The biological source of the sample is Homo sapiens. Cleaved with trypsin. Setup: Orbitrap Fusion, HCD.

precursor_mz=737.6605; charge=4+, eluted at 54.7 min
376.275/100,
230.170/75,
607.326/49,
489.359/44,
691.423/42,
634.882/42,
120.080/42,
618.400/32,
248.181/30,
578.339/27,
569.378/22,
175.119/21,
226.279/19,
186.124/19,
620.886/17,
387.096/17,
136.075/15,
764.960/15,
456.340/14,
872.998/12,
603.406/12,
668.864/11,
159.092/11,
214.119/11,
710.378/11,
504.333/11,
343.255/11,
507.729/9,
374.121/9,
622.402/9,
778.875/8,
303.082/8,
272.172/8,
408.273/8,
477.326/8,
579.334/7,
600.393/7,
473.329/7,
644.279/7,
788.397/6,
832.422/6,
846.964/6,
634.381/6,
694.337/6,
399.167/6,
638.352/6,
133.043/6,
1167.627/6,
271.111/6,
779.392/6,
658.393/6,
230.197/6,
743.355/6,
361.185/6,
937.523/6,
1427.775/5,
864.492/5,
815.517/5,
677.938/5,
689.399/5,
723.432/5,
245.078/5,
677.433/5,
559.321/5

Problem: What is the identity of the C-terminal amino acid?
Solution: Lysine [K].

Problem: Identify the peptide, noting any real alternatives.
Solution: (tmt)-DLK(tmt)PENLLFTDENDNLEIK(tmt) (almost certain, 99%)

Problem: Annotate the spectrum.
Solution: 120.080 (Imm-F), 230.170 (tag ion), 376.275 (y1), 408.273 (b3^2), 489.359 (y2), 578.339 (b6^2), 600.393 (y3-H2O), 618.400 (y3), 634.882 (b7^2), 691.423 (b8^2), 764.960 (b9^2), 864.492 (b11-NH3^2), 872.998 (b11^2), 937.523 (b12^2)

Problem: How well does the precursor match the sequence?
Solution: -1.0 ppm, based on a calculated m/z of 737.6612.

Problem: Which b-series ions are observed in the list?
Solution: b3, b6, b7, b8, b9, b11 and b12.